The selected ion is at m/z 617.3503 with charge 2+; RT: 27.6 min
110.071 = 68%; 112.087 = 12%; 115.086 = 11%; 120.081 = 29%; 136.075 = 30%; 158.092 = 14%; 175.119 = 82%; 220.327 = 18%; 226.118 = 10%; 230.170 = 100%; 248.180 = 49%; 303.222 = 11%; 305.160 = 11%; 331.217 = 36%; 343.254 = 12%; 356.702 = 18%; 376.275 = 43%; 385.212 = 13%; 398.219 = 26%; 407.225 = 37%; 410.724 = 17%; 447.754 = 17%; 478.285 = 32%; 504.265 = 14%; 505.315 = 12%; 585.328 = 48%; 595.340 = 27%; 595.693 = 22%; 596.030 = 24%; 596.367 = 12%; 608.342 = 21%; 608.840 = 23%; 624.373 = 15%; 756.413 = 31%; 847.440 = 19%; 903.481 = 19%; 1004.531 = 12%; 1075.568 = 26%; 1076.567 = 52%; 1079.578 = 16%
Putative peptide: [TMT6plex]-TFPHTVFR
Confidence: 99%
Other possibilities: -
PTMs: a TMT 6/10/11-plex tag on the N-terminus | Formula: C56[13C]4H89N14[15N]O13 | Calculated monoisotopic mass: 1232.6869 Da | Precursor error: -0.7 ppm | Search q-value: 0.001 | Observed mass: 1232.686 Da
Identified fragments:
175.119,y(1)
756.413,y(6)
903.481,y(7)
331.217,b(1)
478.285,b(2)
356.702,b(4)^2
407.225,b(5)^2
158.092,y(1)-NH3
305.160,y(2)-NH3
398.219,b(5)-H2O^2
447.754,b(6)-H2O^2
303.222,a(1)
608.342,precursor-H2O^2
608.840,precursor-NH3^2
110.071,immonium H
112.087,immonium R-NH3
120.081,immonium F
230.170,whole tag

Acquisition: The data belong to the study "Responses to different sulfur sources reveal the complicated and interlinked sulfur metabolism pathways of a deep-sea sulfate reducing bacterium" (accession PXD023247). Organism(s): Oceanidesulfovibrio marinus. Experimental condition: run type: fraction series; strain: CS1; material: cells. Enzyme: trypsin. The fragmentation method was HCD, and the measurements were made on Q Exactive Plus.